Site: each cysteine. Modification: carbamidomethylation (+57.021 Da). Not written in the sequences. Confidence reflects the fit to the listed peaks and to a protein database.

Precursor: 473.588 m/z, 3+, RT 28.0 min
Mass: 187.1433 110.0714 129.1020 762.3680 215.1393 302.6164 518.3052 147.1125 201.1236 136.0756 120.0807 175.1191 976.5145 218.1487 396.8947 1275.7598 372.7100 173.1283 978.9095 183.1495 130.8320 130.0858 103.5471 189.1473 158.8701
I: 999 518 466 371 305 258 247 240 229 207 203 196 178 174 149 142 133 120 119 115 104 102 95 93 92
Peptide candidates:
1. TIEVTLEDGSKAR: very likely
Modifications: none | Theoretical neutral mass: 1417.7413 Da | Source protein: Glutathione reductase (ASPBRDRAFT_33102, A0A1L9U9Z1) | Residues: 215-227 | Neutral mass: 1417.742 Da | Order not fixed by the main ion series: T1-I2, E3-V4, T5-L6, E7-D8, G9-A12
Explained peaks: 175.1191 y1 | 187.1433 a2 | 215.1393 b2 | 518.3052 y5 | 762.3680 y7 | 976.5145 y9

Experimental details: Sample origin: Aspergillus brasiliensis CBS 101740. The sample: strain: CBS 101740; material: conidia; treatment: untreated control; dose: 0 J/cm2. The proteins were cleaved with trypsin. MS used: Q Exactive HF.